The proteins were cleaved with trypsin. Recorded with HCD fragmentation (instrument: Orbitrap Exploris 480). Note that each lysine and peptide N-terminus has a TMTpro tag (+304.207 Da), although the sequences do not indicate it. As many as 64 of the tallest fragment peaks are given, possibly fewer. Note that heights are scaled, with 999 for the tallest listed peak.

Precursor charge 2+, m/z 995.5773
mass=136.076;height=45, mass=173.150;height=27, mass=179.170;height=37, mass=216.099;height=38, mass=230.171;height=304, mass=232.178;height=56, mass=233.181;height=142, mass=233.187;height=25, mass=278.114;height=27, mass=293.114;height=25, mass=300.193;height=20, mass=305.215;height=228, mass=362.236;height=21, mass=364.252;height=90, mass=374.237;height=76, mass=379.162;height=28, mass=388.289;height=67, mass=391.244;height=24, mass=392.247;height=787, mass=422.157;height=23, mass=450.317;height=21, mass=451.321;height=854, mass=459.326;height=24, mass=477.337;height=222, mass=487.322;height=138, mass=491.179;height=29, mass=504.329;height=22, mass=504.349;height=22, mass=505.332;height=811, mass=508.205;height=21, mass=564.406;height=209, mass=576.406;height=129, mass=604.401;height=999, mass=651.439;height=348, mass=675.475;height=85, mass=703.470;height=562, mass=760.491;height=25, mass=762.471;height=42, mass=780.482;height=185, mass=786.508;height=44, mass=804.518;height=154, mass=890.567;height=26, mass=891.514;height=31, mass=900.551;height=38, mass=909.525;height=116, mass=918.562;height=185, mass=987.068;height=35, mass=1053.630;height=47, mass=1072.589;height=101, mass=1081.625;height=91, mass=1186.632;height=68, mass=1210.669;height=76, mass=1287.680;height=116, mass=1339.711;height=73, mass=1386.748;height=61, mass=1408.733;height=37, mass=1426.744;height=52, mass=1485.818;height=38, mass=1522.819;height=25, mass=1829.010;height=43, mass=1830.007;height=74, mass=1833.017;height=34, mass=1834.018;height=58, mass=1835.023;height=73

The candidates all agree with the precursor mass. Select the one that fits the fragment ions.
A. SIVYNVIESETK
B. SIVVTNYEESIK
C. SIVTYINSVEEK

Candidate B, SIVVTNYEESIK. Ion types: b and y; matched: 6 for A, 20 for B and 6 for C.

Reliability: near certain
Marked peaks: 136.076 imm Y | 216.099 internal TN | 278.114 internal NY | 293.114 internal YE | 300.193 internal VVT | 305.215 whole tag | 364.252 a1 | 379.162 internal TNY | 392.247 b1 | 422.157 internal YEE | 451.321 y1 | 477.337 a2 | 487.322 b2-H2O | 505.332 b2 | 508.205 internal TNYE | 564.406 y2 | 576.406 a3 | 604.401 b3 | 651.439 y3 | 675.475 a4 | 703.470 b4 | 762.471 y4-H2O | 780.482 y4 | 786.508 b5-H2O | 804.518 b5 | 890.567 a6 | 891.514 y5-H2O | 900.551 b6-H2O | 909.525 y5 | 918.562 b6 | 987.068 parent-NH3(2+) | 1053.630 a7 | 1072.589 y6 | 1081.625 b7 | 1186.632 y7 | 1210.669 b8 | 1287.680 y8 | 1339.711 b9 | 1386.748 y9 | 1408.733 b10-H2O | 1426.744 b10 | 1485.818 y10